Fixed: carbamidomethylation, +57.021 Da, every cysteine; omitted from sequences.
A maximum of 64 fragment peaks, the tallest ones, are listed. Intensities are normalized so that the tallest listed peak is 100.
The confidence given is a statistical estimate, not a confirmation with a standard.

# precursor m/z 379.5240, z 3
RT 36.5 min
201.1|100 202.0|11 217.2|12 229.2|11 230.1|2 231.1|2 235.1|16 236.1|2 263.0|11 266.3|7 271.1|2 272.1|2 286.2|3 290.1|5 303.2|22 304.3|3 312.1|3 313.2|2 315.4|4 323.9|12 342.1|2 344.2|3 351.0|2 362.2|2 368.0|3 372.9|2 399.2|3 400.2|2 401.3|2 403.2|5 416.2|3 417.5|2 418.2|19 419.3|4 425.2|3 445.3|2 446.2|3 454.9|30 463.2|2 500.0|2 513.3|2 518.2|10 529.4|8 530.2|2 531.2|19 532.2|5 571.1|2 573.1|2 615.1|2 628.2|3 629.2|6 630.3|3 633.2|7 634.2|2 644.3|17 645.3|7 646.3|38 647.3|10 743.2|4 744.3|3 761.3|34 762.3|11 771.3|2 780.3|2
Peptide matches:
#1 DIFDDIDRK, very high, 99%
Protein's organism: Bacillus subtilis
Order not shown by the fragments: D1-I2, R8-K9
Peak labels: 201.1 is a2, 229.2 is b2, 266.3 is y4(2+), 303.2 is y2, 323.9 is y5(2+), 418.2 is y3, 419.3 is y3+i, 454.9 is y7(2+), 531.2 is y4, 532.2 is y4+i, 646.3 is y5, 647.3 is y5+i, 761.3 is y6, 762.3 is y6+i

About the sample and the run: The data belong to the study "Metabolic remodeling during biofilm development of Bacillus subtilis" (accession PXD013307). The biological source of the sample is Bacillus subtilis subsp. subtilis NCIB 3610 = ATCC 6051 = DSM 10. The sample: strain: NCIB 3610; material: pellicle biofilm cells; time: 28 h. The protein sample was treated with trypsin for digestion. The fragmentation method was HCD. The fragment scans are low resolution (about ±0.5 m/z).